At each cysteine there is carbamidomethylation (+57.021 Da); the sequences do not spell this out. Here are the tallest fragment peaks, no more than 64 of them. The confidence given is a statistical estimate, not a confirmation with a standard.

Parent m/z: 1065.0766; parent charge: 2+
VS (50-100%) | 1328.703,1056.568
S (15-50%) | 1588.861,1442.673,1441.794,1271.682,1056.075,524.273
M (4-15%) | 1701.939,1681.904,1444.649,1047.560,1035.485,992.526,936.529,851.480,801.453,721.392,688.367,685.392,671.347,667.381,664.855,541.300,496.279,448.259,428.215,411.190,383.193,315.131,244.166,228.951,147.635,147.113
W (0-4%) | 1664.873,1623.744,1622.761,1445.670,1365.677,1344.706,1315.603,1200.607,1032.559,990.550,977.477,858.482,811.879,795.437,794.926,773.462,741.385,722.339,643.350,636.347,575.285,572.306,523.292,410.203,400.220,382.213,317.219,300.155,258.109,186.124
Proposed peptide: QEGIIFIGPPSSAIRDMGIK
Match confidence: 0.99
PTMs: none
Precursor mass error: +1.7 ppm
Bonds covered: 11 of 19
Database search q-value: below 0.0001
From protein: Methylcrotonoyl-CoA carboxylase subunit alpha, mitochondrial (Mccc1, Q99MR8)
Position in protein: 140-159
Protein's organism: Mus musculus
Precursor neutral mass: 2128.139 Da
Identified fragments: y1 = 147.113, b2 = 258.109, int. EGI = 300.155, b3 = 315.131, y3 = 317.219, a4 = 400.220, b4-H2O = 410.203, b4-NH3 = 411.190, b4 = 428.215, y4 = 448.259, b5-H2O = 523.292, b5-NH3 = 524.273, b5 = 541.300, y12^2 = 636.347, y13^2 = 664.855, b6-NH3 = 671.347, b6 = 688.367, y14^2 = 721.392, a7 = 773.462, y15^2 = 794.926, b7 = 801.453, y16^2 = 851.480, b8 = 858.482, y18^2 = 936.529, y9 = 990.550, y19-NH3^2 = 992.526, parent-H2O^2 = 1056.075, parent-NH3^2 = 1056.568, y12 = 1271.682, y13 = 1328.703, y14 = 1441.794, y15 = 1588.861, b16-NH3 = 1664.873, b16 = 1681.904, y16 = 1701.939

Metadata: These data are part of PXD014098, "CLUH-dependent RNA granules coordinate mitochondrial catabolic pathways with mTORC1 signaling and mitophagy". Organism of origin: Mus musculus. Sample details: material: primary hepatocytes; genotype: liver-specific Cluh knockout. Peptides were produced with trypsin as the protease. Instrument used: Q Exactive. Fragmentation used: HCD.